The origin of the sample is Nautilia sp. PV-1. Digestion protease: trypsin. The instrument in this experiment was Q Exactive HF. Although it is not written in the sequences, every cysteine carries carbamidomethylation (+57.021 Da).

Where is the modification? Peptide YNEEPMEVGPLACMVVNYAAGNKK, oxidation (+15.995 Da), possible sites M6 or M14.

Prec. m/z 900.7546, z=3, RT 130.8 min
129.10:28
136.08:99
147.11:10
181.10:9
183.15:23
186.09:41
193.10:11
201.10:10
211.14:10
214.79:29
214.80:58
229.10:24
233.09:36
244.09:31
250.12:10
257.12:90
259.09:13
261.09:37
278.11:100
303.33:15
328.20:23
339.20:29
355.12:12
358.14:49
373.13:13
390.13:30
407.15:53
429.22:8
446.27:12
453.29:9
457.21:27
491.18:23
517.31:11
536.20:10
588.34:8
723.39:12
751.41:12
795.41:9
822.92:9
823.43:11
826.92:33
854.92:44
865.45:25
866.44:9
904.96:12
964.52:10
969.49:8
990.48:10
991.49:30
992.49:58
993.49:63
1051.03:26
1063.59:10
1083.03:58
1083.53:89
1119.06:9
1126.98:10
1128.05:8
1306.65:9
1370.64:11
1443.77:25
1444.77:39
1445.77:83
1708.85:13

It sits on M14: YNEEPMEVGPLACM[+15.9949]VVNYAAGNKK. Placement on M14 fits y16++ at 854.92, y12 at 1370.64 and y16 at 1708.85; placement on M6 does not.

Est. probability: 0.99
Ions assigned: y1-H2O (129.10), Y immonium (136.08), y1 (147.11), a2 (250.12), b2-NH3 (261.09), b2 (278.11), internal-GPLA (339.20), internal-NEE-H2O (355.12), internal-EPM (358.14), internal-NEE (373.13), b3-NH3 (390.13), b3 (407.15), y4 (446.27), internal-PMEV (457.21), y5 (517.31), b4 (536.20), y6 (588.34), y7 (751.41), y16++ (854.92), y8 (865.45), y9 (964.52), y20-CH4SO++ (1051.03), y10 (1063.59), y20++ (1083.03), y20++ isotope (1083.53), y12-CH4SO (1306.65), y12 (1370.64), y16 (1708.85)